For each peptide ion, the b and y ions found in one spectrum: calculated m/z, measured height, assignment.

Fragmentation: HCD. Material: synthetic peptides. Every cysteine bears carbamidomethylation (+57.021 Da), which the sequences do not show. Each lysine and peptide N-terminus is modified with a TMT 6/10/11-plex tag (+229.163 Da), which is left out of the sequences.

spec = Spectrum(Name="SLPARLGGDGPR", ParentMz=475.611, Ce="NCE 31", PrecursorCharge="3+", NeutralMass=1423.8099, ions=[
    (175.119, 0.08, "y1+"),
    (272.172, 0.01, "y2+"),
    (317.202, 0.03, "b1+"),
    (329.193, 0.64, "y3+"),
    (377.742, 0.10, "b5++"),
    (430.286, 0.15, "b2+"),
    (491.306, 0.01, "b8++"),
    (498.273, 0.03, "y10++"),
    (501.242, 0.02, "y5+"),
    (548.819, 1.00, "b9++"),
    (554.815, 0.02, "y11++"),
    (558.263, 0.12, "y6+"),
    (577.330, 0.17, "b10++"),
    (598.376, 0.03, "b4+"),
    (625.856, 0.06, "b11++"),
    (671.347, 0.09, "y7+")
])

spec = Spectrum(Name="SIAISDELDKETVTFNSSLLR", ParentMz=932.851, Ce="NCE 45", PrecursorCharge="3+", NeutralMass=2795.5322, ions=[
    (175.119, 0.54, "y1+"),
    (288.203, 0.08, "y2+"),
    (317.202, 1.00, "b1+"),
    (401.287, 0.06, "y3+"),
    (430.286, 0.67, "b2+"),
    (488.319, 0.09, "y4+"),
    (501.323, 0.93, "b3+"),
    (575.351, 0.08, "y5+"),
    (614.407, 0.31, "b4+"),
    (689.394, 0.08, "y6+"),
    (701.440, 0.09, "b5+"),
    (765.943, 0.04, "b10++"),
    (812.467, 0.07, "y12++"),
    (816.466, 0.43, "b6+"),
    (830.464, 0.08, "b11++"),
    (836.462, 0.11, "y7+"),
    (880.988, 0.04, "b12++"),
    (930.522, 0.03, "b13++"),
    (937.510, 0.12, "y8+"),
    (945.509, 0.21, "b7+"),
    (1036.579, 0.08, "y9+"),
    (1058.593, 0.06, "b8+"),
    (1137.626, 0.17, "y10+"),
    (1173.620, 0.16, "b9+"),
    (1266.669, 0.07, "y11+"),
    (1623.927, 0.02, "y12+")
])

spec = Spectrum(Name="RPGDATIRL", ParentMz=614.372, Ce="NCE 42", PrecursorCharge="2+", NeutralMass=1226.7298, ions=[
    (132.102, 0.05, "y1+"),
    (288.203, 0.16, "y2+"),
    (328.190, 0.36, "b4++"),
    (363.708, 0.05, "b5++"),
    (386.271, 0.82, "b1+"),
    (401.287, 0.06, "y3+"),
    (414.232, 0.24, "b6++"),
    (421.740, 0.03, "y8++"),
    (470.774, 0.14, "b7++"),
    (502.335, 0.04, "y4+"),
    (548.825, 0.35, "b8++"),
    (573.372, 1.00, "y5+"),
    (655.372, 0.80, "b4+"),
    (688.399, 0.04, "y6+"),
    (726.410, 0.04, "b5+"),
    (745.420, 0.04, "y7+"),
    (827.457, 0.18, "b6+"),
    (842.473, 0.78, "y8+"),
    (940.541, 0.18, "b7+")
])